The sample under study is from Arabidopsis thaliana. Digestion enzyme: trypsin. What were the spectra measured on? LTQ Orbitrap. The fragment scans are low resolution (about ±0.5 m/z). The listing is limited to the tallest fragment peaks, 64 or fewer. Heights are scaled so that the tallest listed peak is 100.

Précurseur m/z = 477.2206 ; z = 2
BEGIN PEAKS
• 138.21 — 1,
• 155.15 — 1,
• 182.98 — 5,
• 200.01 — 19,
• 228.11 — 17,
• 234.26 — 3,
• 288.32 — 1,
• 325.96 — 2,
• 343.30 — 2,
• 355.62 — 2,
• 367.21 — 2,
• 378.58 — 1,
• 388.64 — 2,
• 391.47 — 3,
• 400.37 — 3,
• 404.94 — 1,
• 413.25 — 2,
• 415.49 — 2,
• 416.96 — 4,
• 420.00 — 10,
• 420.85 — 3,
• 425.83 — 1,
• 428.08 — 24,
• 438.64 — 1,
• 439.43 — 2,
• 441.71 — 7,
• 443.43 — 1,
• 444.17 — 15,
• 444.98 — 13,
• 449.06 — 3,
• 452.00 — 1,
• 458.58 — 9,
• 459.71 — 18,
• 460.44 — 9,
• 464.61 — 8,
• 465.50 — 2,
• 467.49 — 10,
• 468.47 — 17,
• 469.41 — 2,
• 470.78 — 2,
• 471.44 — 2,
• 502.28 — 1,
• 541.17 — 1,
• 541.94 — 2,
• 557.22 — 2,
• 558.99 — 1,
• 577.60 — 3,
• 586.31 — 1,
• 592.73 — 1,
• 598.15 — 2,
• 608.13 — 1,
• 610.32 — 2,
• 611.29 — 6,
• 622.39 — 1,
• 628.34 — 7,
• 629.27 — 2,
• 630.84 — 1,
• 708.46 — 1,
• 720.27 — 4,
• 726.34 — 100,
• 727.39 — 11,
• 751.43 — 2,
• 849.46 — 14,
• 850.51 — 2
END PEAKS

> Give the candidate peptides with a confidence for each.
NLDS[Phospho]PISK
Assignment confidence: confident, 98%
Competing matches: none

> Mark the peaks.
726.34	y6
428.08	p-H3PO4^2
200.01	a2
468.47	p-H2O^2
228.11	b2
444.17	y4
727.39	y6 iso1
628.34	y6-H3PO4
611.29	y5
720.27	b6
234.26	y2
343.30	b3
629.27	y6-H3PO4 iso1
622.39	b6-H3PO4

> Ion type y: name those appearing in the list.
y2, y4, y5 and y6.

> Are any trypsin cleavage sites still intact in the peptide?
The peptide contains none.